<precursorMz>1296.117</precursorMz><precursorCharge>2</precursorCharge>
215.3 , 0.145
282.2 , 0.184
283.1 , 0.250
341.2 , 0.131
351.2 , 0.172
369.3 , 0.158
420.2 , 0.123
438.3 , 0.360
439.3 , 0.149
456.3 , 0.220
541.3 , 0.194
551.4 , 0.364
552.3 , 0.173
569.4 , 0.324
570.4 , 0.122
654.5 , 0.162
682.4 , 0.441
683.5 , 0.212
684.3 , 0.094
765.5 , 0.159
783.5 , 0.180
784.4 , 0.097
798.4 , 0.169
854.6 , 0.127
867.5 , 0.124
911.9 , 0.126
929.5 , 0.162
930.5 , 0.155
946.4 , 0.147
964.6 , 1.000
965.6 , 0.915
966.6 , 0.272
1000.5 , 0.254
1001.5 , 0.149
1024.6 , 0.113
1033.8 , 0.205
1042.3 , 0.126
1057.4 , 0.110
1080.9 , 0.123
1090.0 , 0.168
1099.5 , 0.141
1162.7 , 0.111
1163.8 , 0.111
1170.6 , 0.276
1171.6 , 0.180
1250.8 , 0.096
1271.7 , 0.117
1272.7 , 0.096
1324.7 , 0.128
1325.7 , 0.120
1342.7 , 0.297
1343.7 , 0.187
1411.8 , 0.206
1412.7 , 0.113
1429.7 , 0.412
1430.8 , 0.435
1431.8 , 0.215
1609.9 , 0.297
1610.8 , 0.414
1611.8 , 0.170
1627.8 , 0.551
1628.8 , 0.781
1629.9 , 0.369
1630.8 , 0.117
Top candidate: SN(deam)SSGNLHMAGLTASPTPPSSSIITY (possible, 55%) or SNSSGN(deam)LHMAGLTASPTPPSSSIITY (unlikely, 35%)
Positional isomers that this scan does not fully resolve.
Protein's organism: Homo sapiens; Observed mass: 2590.219 Da
What each peak is for the first candidate: 283.1 -> y2, 683.5 -> y6, 684.3 -> y6 13C, 798.4 -> b8, 867.5 -> y8, 929.5 -> b9, 964.6 -> y9, 1000.5 -> b10, 1001.5 -> b10 13C, 1042.3 -> b22²⁺, 1057.4 -> b11, 1162.7 -> y11, 1170.6 -> b12, 1171.6 -> b12 13C, 1271.7 -> b13, 1272.7 -> b13 13C, 1324.7 -> b14-H2O, 1342.7 -> b14, 1343.7 -> b14 13C, 1411.8 -> b15-H2O, 1429.7 -> b15, 1430.8 -> b15 13C, 1627.8 -> b17

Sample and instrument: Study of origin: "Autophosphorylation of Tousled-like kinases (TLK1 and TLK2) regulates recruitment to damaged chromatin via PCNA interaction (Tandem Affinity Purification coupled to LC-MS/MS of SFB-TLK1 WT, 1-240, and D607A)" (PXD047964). Sample organism: Homo sapiens. The digesting enzyme was trypsin. Measured on Orbitrap Fusion Lumos. Expect fragment mass errors of up to 0.5 m/z.